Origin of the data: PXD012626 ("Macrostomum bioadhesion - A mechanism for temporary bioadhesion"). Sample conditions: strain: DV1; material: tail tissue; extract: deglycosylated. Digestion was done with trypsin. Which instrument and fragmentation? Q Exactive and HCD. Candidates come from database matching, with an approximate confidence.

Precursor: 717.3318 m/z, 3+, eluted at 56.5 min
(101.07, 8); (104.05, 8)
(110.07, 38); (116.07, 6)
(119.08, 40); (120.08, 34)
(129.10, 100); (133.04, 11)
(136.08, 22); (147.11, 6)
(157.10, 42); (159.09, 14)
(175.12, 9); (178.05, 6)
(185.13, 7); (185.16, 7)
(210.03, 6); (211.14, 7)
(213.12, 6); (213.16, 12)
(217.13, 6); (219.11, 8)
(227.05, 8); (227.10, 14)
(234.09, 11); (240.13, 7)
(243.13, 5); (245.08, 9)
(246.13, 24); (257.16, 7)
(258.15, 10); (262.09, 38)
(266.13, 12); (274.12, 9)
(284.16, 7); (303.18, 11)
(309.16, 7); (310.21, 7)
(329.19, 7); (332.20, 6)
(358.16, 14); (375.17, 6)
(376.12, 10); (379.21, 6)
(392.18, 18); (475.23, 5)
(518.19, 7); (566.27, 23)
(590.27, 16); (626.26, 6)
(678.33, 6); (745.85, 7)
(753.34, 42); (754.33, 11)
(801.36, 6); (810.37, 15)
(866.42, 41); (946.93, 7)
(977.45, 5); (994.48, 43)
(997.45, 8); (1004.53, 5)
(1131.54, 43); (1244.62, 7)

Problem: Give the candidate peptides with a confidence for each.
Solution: GVTC[+57.0215]IEDMIHQIYTC[+57.0215]GPR
How sure: high

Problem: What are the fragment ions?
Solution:
y1 175.12
y3 329.19
y5 590.27
y6 753.34
y7 866.42
y8 994.48
y9 1131.54
y9²⁺ 566.27
y10 1244.62
y12²⁺ 745.85
y13²⁺ 810.37
y15²⁺ 946.93
y16²⁺ 997.45
b2 157.10
b3 258.15
y8-NH3 977.45
y13-H2O²⁺ 801.36
b3-H2O 240.13
a2 129.10
int TC[+57.0215]-CO 234.09
int IE 243.13
int ED 245.08
int C[+57.0215]I-CO 246.13
int TC[+57.0215] 262.09
int HQ 266.13
int C[+57.0215]I 274.12
int IED 358.16
int TC[+57.0215]I 375.17
int EDM 376.12
int IHQ 379.21
int C[+57.0215]IED 518.19
imm(Q) 101.07
imm(M) 104.05
imm(H) 110.07
imm(C(cam)) 133.04
imm(Y) 136.08